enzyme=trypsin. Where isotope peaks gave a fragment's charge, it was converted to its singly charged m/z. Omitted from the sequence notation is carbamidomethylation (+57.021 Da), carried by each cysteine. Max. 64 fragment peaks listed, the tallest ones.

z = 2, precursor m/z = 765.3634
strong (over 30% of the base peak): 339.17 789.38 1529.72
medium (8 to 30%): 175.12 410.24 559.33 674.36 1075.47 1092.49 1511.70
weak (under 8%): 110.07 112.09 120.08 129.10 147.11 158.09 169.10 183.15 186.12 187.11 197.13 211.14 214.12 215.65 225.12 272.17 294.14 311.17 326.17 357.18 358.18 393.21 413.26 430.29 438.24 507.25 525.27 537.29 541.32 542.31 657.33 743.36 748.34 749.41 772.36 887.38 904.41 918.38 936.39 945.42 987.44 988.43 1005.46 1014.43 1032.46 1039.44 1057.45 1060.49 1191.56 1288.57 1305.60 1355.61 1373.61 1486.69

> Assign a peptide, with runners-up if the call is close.
[Gln->pyro-Glu]-QLNVSTDDDEVRR
Reliability: almost certain
Could also be: none in contention

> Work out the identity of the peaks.
immonium R-NH3 = 112.09, y1-NH3 = 158.09, int VS-H2O = 169.10, y1 = 175.12, int NV-CO = 186.12, int VS = 187.11, a2 = 197.13, int NV = 214.12, b2 = 225.12, a3 = 311.17, b3 = 339.17, a4 = 410.24, y3-NH3 = 413.26, y3 = 430.29, b4 = 438.24, b5 = 525.27, y4-H2O = 541.32, y4-NH3 = 542.31, y4 = 559.33, y5-NH3 = 657.33, y5 = 674.36, y6-NH3 = 772.36, y6 = 789.38, y7-NH3 = 887.38, y7 = 904.41, y8-H2O = 987.44, y8-NH3 = 988.43, y8 = 1005.46, y9-NH3 = 1075.47, y9 = 1092.49, y10 = 1191.56, y11-NH3 = 1288.57, y11 = 1305.60, b12 = 1355.61, parent = 1529.72

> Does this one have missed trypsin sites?
The count is 1, after R12.

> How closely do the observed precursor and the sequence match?
A theoretical m/z of 765.3632 puts the error at +0.3 ppm.

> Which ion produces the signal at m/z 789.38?
Peak at m/z 789.38, assigned y6: the last 6 residues (DDEVRR), charge 1+.